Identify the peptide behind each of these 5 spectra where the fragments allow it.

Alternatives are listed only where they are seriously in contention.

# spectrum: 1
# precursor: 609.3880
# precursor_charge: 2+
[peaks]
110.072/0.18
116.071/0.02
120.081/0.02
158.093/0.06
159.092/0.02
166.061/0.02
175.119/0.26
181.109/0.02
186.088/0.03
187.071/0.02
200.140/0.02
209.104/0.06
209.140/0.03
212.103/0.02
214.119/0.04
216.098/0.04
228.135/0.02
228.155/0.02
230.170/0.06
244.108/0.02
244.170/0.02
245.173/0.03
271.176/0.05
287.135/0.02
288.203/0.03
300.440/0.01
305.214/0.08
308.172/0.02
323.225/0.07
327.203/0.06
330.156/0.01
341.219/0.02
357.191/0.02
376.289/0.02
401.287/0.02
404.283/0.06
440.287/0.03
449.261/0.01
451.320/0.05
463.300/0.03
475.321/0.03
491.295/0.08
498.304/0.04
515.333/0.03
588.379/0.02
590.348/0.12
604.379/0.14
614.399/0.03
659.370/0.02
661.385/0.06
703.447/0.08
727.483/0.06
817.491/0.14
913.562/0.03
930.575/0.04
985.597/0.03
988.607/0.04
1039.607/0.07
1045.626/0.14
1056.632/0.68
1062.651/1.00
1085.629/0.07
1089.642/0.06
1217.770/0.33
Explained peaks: y1-NH3 at 158.093, W immonium at 159.092, y1 at 175.119, y2-NH3 at 271.176, y2 at 288.203, intact tag at 305.214, internal IVN at 327.203, internal NLI at 341.219, y3 at 401.287, internal IVNL at 440.287, a1 at 463.300, b1 at 491.295, y4-NH3 at 498.304, y4 at 515.333, b2 at 604.379, y5 at 614.399, b3 at 703.447, y6 at 727.483, b4 at 817.491, b5 at 930.575, precursor at 1217.770
Possible peptides:
* [+304.2071]-WIVNLIR, 90%
Stretches of unproven order: none

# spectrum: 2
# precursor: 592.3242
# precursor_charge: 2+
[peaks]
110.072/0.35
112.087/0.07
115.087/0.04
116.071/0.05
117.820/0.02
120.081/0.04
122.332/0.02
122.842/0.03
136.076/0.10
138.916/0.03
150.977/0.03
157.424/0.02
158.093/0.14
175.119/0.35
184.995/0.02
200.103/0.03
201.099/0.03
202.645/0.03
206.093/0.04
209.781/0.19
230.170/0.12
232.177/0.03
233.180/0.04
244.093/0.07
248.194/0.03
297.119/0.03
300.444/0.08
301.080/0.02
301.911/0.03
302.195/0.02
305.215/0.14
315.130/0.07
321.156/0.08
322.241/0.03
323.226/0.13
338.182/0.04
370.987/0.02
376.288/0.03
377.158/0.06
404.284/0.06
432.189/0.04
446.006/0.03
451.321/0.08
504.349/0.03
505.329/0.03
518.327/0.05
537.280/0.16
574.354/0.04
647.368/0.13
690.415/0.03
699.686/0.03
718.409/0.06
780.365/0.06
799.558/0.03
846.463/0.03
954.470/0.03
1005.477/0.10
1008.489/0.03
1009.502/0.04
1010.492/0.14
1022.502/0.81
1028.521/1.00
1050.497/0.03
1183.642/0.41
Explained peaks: R-NH3 immonium at 112.087, Y immonium at 136.076, y1-NH3 at 158.093, y1 at 175.119, internal NEA-H2O at 297.119, intact tag at 305.215, internal NEA at 315.130, y2-NH3 at 321.156, y2 at 338.182, a1 at 376.288, b1 at 404.284, b2 at 518.327, y4 at 537.280, b3 at 647.368, a4 at 690.415, b4 at 718.409, y6 at 780.365, b5 at 846.463, precursor at 1183.642
Possible peptides:
* [+304.2071]-VNEAQYR, 85%
Stretches of unproven order: none

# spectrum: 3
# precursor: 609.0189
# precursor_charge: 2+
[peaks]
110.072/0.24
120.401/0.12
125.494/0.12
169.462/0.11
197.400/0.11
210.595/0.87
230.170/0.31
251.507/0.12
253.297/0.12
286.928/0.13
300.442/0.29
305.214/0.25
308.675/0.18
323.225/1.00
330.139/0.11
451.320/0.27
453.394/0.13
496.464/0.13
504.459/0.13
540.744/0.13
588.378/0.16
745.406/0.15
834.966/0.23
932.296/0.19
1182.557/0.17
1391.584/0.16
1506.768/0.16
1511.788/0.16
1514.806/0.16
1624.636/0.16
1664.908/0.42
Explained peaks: -
Possible peptides: none found

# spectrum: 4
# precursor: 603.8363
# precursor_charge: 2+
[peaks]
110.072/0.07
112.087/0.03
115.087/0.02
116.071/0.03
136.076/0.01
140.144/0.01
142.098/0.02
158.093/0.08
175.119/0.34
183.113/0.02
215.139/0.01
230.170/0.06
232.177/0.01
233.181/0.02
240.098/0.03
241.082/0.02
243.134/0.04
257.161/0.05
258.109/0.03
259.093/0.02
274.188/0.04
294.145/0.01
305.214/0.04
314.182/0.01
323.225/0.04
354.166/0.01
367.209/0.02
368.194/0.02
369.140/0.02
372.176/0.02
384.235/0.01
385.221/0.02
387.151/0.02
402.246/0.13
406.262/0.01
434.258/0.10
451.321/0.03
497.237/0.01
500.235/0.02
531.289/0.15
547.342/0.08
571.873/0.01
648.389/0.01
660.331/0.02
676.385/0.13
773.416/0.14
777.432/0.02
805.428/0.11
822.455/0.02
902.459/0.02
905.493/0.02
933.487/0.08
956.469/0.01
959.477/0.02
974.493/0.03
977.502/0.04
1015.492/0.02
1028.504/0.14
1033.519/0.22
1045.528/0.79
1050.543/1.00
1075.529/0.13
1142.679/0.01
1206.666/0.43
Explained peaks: -
Possible peptides: unknown

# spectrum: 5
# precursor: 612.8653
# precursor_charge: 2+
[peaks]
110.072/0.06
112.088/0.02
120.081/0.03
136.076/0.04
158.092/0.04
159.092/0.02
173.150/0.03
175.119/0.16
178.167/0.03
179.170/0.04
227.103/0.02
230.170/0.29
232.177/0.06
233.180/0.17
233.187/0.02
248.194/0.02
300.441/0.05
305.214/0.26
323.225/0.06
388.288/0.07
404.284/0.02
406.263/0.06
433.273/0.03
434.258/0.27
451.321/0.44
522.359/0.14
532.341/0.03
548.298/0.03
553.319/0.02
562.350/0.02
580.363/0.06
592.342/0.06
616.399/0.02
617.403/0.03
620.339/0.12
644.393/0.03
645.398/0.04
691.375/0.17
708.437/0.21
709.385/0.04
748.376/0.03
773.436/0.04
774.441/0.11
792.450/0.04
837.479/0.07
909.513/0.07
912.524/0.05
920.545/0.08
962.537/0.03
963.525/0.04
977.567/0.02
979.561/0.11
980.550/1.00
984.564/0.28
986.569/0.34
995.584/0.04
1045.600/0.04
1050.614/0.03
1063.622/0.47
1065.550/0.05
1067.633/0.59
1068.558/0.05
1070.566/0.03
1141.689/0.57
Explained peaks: -
Possible peptides: unidentified

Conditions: Species of origin: Homo sapiens. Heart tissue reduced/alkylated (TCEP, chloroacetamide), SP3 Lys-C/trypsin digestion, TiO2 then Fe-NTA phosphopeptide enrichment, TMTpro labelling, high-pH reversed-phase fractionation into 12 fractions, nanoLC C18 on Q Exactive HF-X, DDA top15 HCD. Digestion protease: trypsin. MS used: Q Exactive HF-X. Where isotope peaks gave a fragment's charge, it was converted to its singly charged m/z.